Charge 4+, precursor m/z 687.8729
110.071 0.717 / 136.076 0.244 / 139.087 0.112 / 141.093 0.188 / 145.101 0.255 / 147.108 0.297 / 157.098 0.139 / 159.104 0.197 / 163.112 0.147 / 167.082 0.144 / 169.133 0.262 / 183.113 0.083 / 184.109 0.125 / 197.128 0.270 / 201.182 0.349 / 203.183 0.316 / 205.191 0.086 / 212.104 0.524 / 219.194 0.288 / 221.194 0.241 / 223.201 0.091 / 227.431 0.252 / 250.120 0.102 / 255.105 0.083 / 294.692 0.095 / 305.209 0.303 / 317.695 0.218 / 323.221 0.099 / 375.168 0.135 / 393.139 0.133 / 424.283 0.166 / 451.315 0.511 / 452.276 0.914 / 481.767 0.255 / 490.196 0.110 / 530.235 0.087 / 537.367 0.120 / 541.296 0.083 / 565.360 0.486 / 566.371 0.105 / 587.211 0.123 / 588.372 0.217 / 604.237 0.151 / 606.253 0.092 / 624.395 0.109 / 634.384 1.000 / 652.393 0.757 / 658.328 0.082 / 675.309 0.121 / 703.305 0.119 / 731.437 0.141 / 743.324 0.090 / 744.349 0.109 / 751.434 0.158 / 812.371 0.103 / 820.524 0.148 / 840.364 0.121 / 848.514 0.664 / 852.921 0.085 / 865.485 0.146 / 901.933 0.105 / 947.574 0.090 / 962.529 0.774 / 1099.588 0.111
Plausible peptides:
  [iTRAQ8plex]-FLSPVVPNYDNVHPNYHK[iTRAQ8plex] | 0.99
Chemical formula: C114[13C]14H190N32[15N]2O33; Explained intensity: 62%; Bonds covered: 12 of 17; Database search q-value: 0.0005; From protein: Eukaryotic translation initiation factor 3 subunit L (EIF3L, A0A8C2SG83); Position in protein: 420-437; Neutral mass: 2747.462 Da; Order not shown by the fragments: P4-V5, N8-V12
Fragment assignments:
- H immonium, 110.071
- Y immonium, 136.076
- internal PV-CO, 169.133
- internal PV, 197.128
- internal PN, 212.104
- y2++, 294.692
- tag ion, 305.209
- internal NYD, 393.139
- a1+, 424.283
- y1+, 451.315
- b1+, 452.276
- y5++, 481.767
- a2+, 537.367
- b2+, 565.360
- y2+, 588.372
- a3+, 624.395
- b3-H2O+, 634.384
- b3+, 652.393
- b4-H2O+, 731.437
- y3+, 751.434
- b5+, 848.514
- y11++, 852.921
- y4+, 865.485
- b6+, 947.574
- y5+, 962.529
- y6+, 1099.588

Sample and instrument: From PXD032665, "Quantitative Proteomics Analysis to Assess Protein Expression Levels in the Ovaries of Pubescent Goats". Sample species: Capra hircus. The sample: strain: Anhui white goat; material: ovary; itraq mix: prepubertal and pubertal ovaries. Cleavage enzyme: trypsin. Measured on Q Exactive HF.